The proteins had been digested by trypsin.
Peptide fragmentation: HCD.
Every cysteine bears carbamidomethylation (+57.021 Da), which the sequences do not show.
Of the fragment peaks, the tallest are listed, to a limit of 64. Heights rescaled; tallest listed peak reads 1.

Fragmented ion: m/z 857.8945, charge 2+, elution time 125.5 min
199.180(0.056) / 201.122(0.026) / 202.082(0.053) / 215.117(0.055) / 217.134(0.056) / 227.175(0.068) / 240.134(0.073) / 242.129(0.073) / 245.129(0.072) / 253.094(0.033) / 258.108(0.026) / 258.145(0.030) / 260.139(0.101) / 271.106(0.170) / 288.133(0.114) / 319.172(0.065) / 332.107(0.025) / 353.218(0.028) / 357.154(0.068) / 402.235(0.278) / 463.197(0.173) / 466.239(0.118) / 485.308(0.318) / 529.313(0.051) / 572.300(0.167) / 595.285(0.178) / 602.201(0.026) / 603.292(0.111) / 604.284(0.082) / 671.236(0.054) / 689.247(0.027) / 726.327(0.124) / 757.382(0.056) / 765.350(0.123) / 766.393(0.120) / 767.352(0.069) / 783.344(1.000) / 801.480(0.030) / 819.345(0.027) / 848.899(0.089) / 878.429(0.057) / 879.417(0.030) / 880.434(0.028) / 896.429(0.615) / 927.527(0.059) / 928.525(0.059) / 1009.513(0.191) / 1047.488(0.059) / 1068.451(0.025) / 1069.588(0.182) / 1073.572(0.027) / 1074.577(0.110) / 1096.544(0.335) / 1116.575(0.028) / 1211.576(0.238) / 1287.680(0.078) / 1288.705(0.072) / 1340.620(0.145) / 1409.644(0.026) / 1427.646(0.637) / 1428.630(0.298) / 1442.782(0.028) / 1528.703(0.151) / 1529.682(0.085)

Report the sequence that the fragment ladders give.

Precursor m/z 857.8945 at 2+ works out to 1713.774 Da neutral mass.

y ladder as read from the C-terminus, with water plus a proton (19.018) as the base:
y 319.172: +300.154 = residues not identified by this step
y 466.239: +147.067 = F
y 595.285: +129.046 = E
y 726.327: +131.042 = M
y 783.344: +57.017 = G
y 896.429: +113.085 = L/I
y 1009.513: +113.084 = L/I
y 1096.544: +87.031 = S
y 1211.576: +115.032 = D
y 1340.620: +129.044 = possibly E
y 1427.646: +87.026 = S
y 1528.703: +101.057 = T
Final y -> MH+: 186.08 = W

Here is the b series, read from the N-terminus and starting from a proton (1.007):
b2 288.133: +287.126 = a gap consistent with M + R, or T + W
b 819.345: +531.212 = residues not identified by this step

That gives WTS[gap 129.044]DSLLGMEF[gap 300.154]; these steps do not settle the rest. Any L could be I.

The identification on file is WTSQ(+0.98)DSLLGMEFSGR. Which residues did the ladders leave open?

Q(+0.98) weighs 129.043, for the gap of 129.044.
SGR weighs 300.155, for the gap of 300.154.
The peptide's calculated mass is 1713.767 Da.

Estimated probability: 99%
Assigned peaks: 199.180: LL-28 internal | 201.122: SL internal | 215.117: y2-17 | 227.175: LL internal | 260.139: a2 | 288.133: b2 | 319.172: y3 | 332.107: SQ(+0.98)D internal | 357.154: b3-18 | 466.239: y4 | 595.285: y5 | 602.201: b5-17 | 689.247: b6-17 | 726.327: y6 | 783.344: y7 | 819.345: b7 | 848.899: p-18^2 | 878.429: y8-18 | 879.417: y8-17 | 896.429: y8 | 1009.513: y9 | 1096.544: y10 | 1211.576: y11 | 1340.620: y12 | 1409.644: y13-18 | 1427.646: y13 | 1528.703: y14